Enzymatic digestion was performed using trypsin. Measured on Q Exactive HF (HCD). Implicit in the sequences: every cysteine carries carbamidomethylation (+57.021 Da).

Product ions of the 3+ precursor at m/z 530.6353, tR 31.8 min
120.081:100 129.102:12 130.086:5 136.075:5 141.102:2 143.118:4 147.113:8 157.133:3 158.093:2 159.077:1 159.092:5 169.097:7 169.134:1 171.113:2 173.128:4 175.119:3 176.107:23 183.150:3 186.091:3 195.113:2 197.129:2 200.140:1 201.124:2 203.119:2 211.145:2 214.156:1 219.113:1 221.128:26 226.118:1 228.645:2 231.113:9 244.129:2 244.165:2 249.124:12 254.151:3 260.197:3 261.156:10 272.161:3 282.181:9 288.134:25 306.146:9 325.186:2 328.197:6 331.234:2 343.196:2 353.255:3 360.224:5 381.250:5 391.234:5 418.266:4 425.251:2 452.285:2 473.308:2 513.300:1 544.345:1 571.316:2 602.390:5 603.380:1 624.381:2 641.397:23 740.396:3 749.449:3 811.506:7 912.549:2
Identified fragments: 120.081 [immonium F], 129.102 [y1-H2O], 261.156 [b5-NH3^2], 147.113 [y1], 328.197 [b3], 602.390 [y6], 130.086 [y1-NH3], 418.266 [y4], 272.161 [internal-ALS], 254.151 [internal-ALS-H2O], 749.449 [y7], 260.197 [y2], 740.396 [b7], 201.124 [y4-NH3^2], 425.251 [b4], 343.196 [internal-ALSA], 331.234 [y3], 200.140 [b2]
Possible identities:
- KAQPLSDTFALSAIK | 0.99
Modifications: none; Chemical formula: C72H120N18O22; Calculated monoisotopic mass: 1588.8825 Da; Error: +1.0 ppm; Backbone bonds with an ion: 10 of 14; Measured neutral mass: 1588.884 Da; Residues the ladder does not order: K1-A2, L5-D7, A10-L11